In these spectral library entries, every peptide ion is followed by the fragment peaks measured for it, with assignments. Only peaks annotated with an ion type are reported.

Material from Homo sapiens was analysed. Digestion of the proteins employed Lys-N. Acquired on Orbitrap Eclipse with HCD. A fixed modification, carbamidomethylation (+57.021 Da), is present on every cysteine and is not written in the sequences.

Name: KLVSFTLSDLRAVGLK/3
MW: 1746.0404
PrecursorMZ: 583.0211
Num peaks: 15
120.081 28 imm. F
129.102 100 y1-H2O
130.087 10 y1-NH3
147.113 15 y1
378.758 22 y7++
586.852 8 y11++
660.386 11 y12++
703.905 18 y13++
704.404 19 y13++ iso1
744.423 10 b14++
753.440 24 y14++
756.509 7 y7
809.986 9 y15++
958.578 18 y9
1071.642 9 y10
Chance of being right: 99%

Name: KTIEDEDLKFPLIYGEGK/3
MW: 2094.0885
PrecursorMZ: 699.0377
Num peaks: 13
120.081 27 imm. F
129.102 100 y1-H2O
136.076 8 imm. Y
204.134 9 y2
358.161 8 IED internal
390.198 7 y4
438.745 9 y8++
553.257 26 y5
666.344 11 y6
876.483 53 y8
944.455 11 b8
1023.561 22 y9
1072.549 7 b9
Chance of being right: 99%

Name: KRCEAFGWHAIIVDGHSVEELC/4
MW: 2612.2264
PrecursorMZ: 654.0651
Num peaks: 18
120.081 12 imm. F
133.043 27 imm. C(cam)
159.092 11 imm. W
179.048 100 y1
292.130 8 y2
586.771 37 b9++
622.291 41 b10++
626.640 21 b16+++
678.837 25 b11++
688.679 6 b18+++
731.688 35 b19+++
735.375 6 b12++
735.883 10 b12++ iso1
774.705 15 b20+++
775.042 24 b20+++ iso1
870.938 15 b15++
982.975 7 b17++
1035.479 11 b8
Chance of being right: 99%

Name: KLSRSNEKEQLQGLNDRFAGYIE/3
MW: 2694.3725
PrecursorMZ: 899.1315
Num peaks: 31
136.076 37 imm. Y
148.060 21 y1
261.145 37 y2
472.265 11 b8++
527.789 19 b9-H2O++
536.787 21 b9++
592.311 27 b10-NH3++
600.817 44 b10++
648.852 22 b11-NH3++
657.367 75 b11++
712.869 25 b12-NH3++
721.395 58 b12++
739.378 13 y13-H2O++
797.412 28 b7-H2O
797.942 13 b14-NH3++
803.420 80 y14-H2O++
812.420 100 y14++
815.436 17 b7
855.437 24 y7
893.130 15 precursor-H2O+++
893.468 52 precursor-NH3+++
943.529 16 b8
1072.562 26 b9
1084.510 34 y9
1136.588 42 b20++
1197.606 14 y10
1209.616 26 b21-NH3++
1218.127 96 b21++
1254.603 88 y11
1382.694 57 y12
1495.754 24 y13
Chance of being right: 99%